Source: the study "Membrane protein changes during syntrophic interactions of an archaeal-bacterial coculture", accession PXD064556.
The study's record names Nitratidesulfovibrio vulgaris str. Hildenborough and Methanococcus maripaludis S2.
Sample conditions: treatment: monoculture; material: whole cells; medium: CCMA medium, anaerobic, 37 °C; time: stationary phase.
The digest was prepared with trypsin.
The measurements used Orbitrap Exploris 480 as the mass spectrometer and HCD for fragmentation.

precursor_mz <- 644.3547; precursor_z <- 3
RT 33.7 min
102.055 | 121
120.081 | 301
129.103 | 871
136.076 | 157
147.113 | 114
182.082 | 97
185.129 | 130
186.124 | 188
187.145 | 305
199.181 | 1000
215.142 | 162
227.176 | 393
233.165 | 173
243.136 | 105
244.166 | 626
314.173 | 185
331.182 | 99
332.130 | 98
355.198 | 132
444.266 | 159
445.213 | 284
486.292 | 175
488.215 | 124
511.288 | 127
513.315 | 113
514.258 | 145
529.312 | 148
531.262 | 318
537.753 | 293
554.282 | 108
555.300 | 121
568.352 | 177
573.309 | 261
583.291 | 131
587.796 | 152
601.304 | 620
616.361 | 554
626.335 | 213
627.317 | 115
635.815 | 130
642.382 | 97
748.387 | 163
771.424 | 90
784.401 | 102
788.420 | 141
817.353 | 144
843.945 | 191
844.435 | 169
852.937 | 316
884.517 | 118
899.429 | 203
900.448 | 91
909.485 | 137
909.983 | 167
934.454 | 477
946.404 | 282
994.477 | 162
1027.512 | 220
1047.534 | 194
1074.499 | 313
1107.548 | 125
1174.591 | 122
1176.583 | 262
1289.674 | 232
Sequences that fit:
#1 LLETGKIEIGEFDIEPK (0.99)
PTMs: none
Chemical formula: C88H143N19O29
Monoisotopic mass: 1930.0299 Da
Precursor mass error: +6.4 ppm
Share of listed intensity explained: 45%
Bonds covered: 11 of 16
Source protein: Rhodopsin-like GPCR superfamily:Beta-lactamase-like (MMP0431, Q6M041)
Residues: 345-361
Taxon: Methanococcus maripaludis
Order not fixed by the main ion series: T4-K6, G10-E11, F12-D13, I14-E15
Peak identities: 102.055 [imm. E]; 120.081 [imm. F]; 129.103 [y1-18]; 147.113 [y1]; 199.181 [a2]; 227.176 [b2]; 244.166 [y2]; 355.198 [y3-18]; 486.292 [y4]; 642.382 [b6]; 748.387 [y6]; 788.420 [y14^2]; 843.945 [y15-18^2]; 844.435 [b15^2]; 852.937 [y15^2]; 884.517 [b8]; 909.485 [y16^2]; 909.983 [y16^2+i]; 934.454 [y8]; 1047.534 [y9]; 1176.583 [y10]; 1289.674 [y11]